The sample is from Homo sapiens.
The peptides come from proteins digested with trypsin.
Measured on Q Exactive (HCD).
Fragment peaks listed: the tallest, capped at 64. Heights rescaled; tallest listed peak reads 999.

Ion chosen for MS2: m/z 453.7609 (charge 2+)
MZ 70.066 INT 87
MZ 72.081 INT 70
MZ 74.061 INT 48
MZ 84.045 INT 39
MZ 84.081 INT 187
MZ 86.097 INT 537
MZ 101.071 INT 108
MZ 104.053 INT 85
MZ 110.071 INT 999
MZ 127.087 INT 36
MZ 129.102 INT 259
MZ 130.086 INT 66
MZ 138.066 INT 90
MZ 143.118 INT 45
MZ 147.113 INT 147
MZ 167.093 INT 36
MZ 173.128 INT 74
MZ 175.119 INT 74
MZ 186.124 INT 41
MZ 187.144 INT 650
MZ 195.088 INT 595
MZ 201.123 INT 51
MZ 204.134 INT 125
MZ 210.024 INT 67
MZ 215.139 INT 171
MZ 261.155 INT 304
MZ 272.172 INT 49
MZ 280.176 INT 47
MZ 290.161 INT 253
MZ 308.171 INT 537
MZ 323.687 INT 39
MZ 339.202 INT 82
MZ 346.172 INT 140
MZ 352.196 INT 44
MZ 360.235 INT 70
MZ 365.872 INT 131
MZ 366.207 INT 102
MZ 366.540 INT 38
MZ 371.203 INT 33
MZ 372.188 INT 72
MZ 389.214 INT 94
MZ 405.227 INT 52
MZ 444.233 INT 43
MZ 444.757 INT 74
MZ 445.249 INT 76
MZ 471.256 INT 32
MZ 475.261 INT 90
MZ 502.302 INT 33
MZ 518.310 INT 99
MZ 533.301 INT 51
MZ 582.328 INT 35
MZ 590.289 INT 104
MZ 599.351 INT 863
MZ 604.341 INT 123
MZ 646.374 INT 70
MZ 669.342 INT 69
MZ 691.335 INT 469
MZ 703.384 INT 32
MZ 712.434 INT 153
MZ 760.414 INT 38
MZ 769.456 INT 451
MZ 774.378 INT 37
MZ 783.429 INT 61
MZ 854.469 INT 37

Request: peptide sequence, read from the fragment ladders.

The 2+ precursor ion, m/z 453.7609, has neutral mass 905.507 Da.

In the y series, reading runs from the C-terminus and begins at water plus a proton (19.018):
y1 147.113: +128.095 = K
y2 204.134: +57.021 = G
y3 261.155: +57.021 = G
y4 389.214: +128.059 = Q
y5 502.302: +113.088 = L/I
y6 599.351: +97.049 = P
y7 712.434: +113.083 = L/I
y8 769.456: +57.022 = G
From the final y ion to the whole peptide (MH+): 137.06 = H

Series: b; read from: N-terminus; start: a proton (1.007):
b2 195.088: +194.081 = a mass that would fit G + H
b3 308.171: +113.083 = L/I
b4 405.227: +97.056 = P
b5 518.310: +113.083 = L/I
b7 703.384: +185.074 = a mass that would fit A + N, or G + Q
b8 760.414: +57.030 = G
Interval from the last b ion to the full peptide (MH+ less H2O): 128.09 = K

Assigned peptide HGIPLQGGK, theoretical mass 905.508 Da. The ladders do not distinguish L from I.

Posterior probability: 99%
Assigned peaks: 70.066: Imm-P, 84.045: Imm-Q-NH3, 84.081: Imm-K-NH3, 86.097: Imm-L/I, 101.071: Imm-Q, 110.071: Imm-H, 129.102: y1-H2O, 130.086: y1-NH3, 147.113: y1, 167.093: a2, 186.124: y2-H2O, 195.088: b2, 204.134: y2, 261.155: y3, 280.176: a3, 290.161: b3-H2O, 308.171: b3, 323.687: b6 2+, 339.202: PLQ internal, 352.196: b7 2+, 371.203: y4-H2O, 372.188: y4-NH3, 389.214: y4, 405.227: b4, 444.757: prec-H2O 2+, 445.249: prec-NH3 2+, 502.302: y5, 518.310: b5, 582.328: y6-NH3, 599.351: y6, 703.384: b7, 712.434: y7, 760.414: b8, 769.456: y8